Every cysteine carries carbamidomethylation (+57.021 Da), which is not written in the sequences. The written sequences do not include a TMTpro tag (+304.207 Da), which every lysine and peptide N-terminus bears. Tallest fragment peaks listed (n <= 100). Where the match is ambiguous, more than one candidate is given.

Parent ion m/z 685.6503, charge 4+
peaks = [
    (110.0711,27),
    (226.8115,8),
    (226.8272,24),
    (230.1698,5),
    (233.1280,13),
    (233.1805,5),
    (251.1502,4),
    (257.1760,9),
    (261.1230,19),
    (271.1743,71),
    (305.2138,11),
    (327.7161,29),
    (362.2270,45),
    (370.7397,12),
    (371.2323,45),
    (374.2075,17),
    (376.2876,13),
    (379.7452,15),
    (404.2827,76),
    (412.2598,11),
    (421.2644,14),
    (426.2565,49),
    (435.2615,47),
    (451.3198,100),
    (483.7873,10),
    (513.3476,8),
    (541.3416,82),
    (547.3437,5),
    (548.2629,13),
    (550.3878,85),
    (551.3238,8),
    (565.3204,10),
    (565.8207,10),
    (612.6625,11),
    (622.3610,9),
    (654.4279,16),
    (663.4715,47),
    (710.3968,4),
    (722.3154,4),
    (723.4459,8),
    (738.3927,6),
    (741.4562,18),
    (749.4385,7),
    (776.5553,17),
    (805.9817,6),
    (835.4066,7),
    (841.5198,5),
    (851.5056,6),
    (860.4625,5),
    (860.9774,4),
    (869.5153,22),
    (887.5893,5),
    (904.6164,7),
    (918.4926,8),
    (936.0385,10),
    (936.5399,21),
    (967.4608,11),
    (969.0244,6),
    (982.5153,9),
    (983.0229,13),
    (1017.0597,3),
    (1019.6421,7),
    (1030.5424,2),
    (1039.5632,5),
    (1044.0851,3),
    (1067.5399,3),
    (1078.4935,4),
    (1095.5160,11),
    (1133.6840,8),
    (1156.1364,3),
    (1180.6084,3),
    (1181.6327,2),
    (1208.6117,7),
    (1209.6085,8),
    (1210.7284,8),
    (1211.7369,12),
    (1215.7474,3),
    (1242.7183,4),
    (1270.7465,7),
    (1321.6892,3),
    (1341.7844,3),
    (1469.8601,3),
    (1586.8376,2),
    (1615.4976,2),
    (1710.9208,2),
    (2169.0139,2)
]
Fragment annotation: 451.3198 [y1 +K], 550.3878 [y2 +V], 663.4715 [y3 +L], 776.5553 [y4 +L], 904.6164 [y5 +Q], 1019.6421 [y6 +D], 1133.6840 [y7 +N], 1270.7465 [y8 +H], 749.4385 [y10^2 +VQ], 805.9817 [y11^2 +I], 936.0385 [y13^2 +PY], 404.2827 [b1 +V], 541.3416 [b2 +H], 271.1743 [b2^2], 654.4279 [b3 +L], 327.7161 [b3^2], 741.4562 [b4 +S], 371.2323 [b4^2], 869.5153 [b5 +Q], 435.2615 [b5^2], 483.7873 [b6^2 +P], 565.3204 [b7^2 +Y], 1242.7183 [b8 +I], 1341.7844 [b9 +V], 860.9774 [b12^2 +QHN], 918.4926 [b13^2 +D], 612.6625 [b13^3], 982.5153 [b14^2 +Q], 887.5893 [y5-17], 723.4459 [b4-18], 362.2270 [b4-18^2], 851.5056 [b5-18], 426.2565 [b5-18^2], 1030.5424 [b15-17^2], 376.2876 [a1], 513.3476 [a2], 841.5198 [a5], 233.1280 [internal-PY-28], 251.1502 [internal-HL], 261.1230 [internal-PY], 374.2075 [internal-PYI], 738.3927 [internal-PYIVQH], 110.0711 [immonium H], 305.2138 [whole tag], 565.8207 [b7^2 iso1], 936.5399 [y13^2 iso1], 983.0229 [b14^2 iso1]
Putative peptide: VHLSQPYIVQHNDQLLVK (99%)
Formula: C113[13C]14H205N29[15N]4O33
Intensity explained: 80%
From protein: Uncharacterized conserved (Bd1075, Q6MNZ7)
Protein's organism: Bdellovibrio bacteriovorus
Order taken from the database: none

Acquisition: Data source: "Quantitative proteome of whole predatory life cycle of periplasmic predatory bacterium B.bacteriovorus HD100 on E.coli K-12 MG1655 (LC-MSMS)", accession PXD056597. Biological source: Bdellovibrio bacteriovorus HD100. Experimental condition: strain: HD100 and K-12 MG1655; material: cell pellet; genotype: wild type; medium: Ca/HEPES buffer. Protein cleavage by trypsin. The experiment used Orbitrap Fusion Lumos as its mass spectrometer.